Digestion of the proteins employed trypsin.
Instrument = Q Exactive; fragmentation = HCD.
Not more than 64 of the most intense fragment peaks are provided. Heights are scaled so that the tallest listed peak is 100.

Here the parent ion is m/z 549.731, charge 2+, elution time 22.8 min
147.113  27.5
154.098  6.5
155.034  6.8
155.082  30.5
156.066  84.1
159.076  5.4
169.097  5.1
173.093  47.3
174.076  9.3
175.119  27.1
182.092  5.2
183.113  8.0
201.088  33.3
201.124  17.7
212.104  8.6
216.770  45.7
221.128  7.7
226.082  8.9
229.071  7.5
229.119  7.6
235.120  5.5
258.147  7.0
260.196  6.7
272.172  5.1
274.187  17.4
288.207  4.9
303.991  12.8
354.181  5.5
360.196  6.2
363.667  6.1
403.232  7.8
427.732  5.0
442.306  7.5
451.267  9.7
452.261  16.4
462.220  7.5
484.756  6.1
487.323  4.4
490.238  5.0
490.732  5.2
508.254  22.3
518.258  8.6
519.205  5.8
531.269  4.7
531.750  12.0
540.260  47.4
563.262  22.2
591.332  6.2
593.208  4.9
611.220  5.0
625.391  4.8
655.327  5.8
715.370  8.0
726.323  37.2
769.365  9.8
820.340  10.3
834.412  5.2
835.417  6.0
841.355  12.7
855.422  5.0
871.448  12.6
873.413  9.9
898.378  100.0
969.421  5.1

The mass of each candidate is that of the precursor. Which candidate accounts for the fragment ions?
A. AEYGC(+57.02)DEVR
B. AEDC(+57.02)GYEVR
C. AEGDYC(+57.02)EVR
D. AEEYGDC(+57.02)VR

C, namely AEGDYC(+57.02)EVR. Ion matches (b and y): 6 for A, 5 for B, 9 for C and 4 for D.

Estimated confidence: firm
Annotated peaks: y7 (898.378), a2 (173.093), y5 (726.323), b2 (201.088), y1 (175.119), y4 (563.262), y2 (274.187), y6 (841.355), y3 (403.232), y5++ (363.667)